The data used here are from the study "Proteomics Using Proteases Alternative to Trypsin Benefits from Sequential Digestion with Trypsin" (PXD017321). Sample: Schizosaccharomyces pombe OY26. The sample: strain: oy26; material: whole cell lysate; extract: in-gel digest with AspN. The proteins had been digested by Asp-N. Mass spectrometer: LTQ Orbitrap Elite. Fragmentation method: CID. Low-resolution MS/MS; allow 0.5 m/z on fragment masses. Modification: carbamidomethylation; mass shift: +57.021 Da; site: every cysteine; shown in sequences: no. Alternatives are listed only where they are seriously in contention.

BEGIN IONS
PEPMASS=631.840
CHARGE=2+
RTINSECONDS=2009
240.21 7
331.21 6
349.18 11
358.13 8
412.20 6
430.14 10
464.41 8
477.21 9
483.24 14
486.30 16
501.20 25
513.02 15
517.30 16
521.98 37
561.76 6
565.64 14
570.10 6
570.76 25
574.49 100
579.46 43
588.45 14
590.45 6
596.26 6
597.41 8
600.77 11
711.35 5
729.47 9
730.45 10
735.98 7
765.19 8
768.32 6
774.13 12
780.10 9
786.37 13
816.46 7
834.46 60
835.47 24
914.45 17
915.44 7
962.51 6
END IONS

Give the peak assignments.
349.18 (y3 +KDS), 477.21 (y4 +K), 590.45 (y5 +L), 834.46 (y7 +PF), 962.51 (y8 +K), 574.49 (y10^2 +GQ), 786.37 (b7), 914.45 (b8 +K), 521.98 (b9^2 +K), 579.46 (b10^2 +D), 331.21 (y3-H2O), 816.46 (y7-H2O), 412.20 (b4-NH3), 768.32 (b7-H2O), 835.47 (y7 iso1), 915.44 (b8 iso1)

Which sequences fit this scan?
DGQKPFLKKDS - 0.99